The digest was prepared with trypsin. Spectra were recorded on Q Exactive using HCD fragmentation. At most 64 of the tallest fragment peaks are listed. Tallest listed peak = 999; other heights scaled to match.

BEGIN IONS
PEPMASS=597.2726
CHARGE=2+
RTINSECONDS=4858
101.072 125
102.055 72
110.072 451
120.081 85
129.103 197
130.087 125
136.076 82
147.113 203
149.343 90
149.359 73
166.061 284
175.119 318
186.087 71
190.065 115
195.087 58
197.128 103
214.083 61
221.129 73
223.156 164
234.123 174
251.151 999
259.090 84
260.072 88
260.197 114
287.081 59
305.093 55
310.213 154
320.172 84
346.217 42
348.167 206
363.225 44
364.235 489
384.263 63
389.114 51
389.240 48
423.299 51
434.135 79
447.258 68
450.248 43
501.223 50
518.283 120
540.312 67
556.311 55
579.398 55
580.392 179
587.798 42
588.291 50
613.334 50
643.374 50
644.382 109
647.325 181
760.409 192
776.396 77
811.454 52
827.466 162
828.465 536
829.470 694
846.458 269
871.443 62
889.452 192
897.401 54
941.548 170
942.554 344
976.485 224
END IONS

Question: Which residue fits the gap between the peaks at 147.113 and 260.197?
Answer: A residue mass of 113.084, that of leucine or isoleucine (L/I), matches the observed gap of 113.084.

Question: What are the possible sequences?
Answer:
#1 [Carbamidomethyl]-C[Carbamidomethyl]SELEEELK | high, 90%

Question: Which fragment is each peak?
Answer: [(147.113, "y1"), (260.197, "y2"), (389.240, "y3"), (518.283, "y4"), (647.325, "y5"), (760.409, "y6"), (889.452, "y7"), (976.485, "y8"), (305.093, "b2"), (434.135, "b3"), (129.103, "y1-H2O"), (130.087, "y1-NH3"), (871.443, "y7-H2O"), (287.081, "b2-H2O"), (190.065, "a1"), (102.055, "immonium E")]

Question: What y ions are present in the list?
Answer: y1, y2, y3, y4, y5, y6, y7 and y8.